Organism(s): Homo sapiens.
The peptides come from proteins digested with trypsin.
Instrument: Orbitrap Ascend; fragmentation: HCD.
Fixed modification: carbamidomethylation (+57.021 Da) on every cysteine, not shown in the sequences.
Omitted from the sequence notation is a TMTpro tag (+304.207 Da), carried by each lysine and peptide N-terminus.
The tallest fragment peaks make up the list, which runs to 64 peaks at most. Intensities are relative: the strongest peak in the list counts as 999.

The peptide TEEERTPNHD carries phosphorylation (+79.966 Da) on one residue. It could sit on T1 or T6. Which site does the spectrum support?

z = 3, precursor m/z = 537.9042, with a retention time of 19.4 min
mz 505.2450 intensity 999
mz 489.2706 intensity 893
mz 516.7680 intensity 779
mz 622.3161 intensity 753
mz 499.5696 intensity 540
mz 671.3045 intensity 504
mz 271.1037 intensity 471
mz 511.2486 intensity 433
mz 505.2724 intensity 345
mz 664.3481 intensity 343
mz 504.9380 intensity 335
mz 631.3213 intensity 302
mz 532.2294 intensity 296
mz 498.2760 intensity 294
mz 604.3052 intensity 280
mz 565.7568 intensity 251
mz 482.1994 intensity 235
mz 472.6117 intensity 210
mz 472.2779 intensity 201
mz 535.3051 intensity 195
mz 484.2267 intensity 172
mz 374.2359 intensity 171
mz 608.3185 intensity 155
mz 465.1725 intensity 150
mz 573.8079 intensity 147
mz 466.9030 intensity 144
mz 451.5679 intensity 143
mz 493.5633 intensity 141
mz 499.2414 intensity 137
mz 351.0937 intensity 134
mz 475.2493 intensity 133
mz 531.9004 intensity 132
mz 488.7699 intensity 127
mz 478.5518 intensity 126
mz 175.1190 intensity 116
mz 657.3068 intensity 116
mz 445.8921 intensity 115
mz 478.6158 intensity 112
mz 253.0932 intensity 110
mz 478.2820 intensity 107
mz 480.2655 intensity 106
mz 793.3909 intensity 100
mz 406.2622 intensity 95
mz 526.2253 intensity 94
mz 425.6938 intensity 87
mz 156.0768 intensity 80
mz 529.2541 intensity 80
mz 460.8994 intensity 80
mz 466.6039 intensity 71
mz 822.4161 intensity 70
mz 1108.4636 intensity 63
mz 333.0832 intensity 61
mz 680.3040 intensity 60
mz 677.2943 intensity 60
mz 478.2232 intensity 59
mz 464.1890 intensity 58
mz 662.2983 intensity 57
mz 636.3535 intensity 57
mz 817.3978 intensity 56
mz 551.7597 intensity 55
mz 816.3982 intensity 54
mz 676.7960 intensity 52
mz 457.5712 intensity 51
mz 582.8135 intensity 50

The evidence from b5^2+ at 475.2493, b2 at 535.3051 and b3 at 664.3481 fits T6 and not T1. The peptide is TEEERT(ph)PNHD, with the modification on T6.

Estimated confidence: confident, 99%
Peak assignments: {"y2": 271.1037, "y4": 482.1994, "b1": 406.2622, "b2": 535.3051, "b3": 664.3481, "b4": 793.3909, "b5^2+": 475.2493, "b6^2+": 565.7568, "b8^2+": 671.3045, "y2-H2O": 253.0932, "y4-H2O": 464.1890, "y4-NH3": 465.1725, "y7-H3PO4^2+": 425.6938, "y9-H3PO4": 1108.4636, "b6-H3PO4^2+": 516.7680, "b8-H3PO4^2+": 622.3161, "b8-H2O^2+": 662.2983, "a3": 636.3535, "precursor-H3PO4^3+": 505.2450, "precursor-H2O^3+": 531.9004, "precursor-NH3^3+": 532.2294}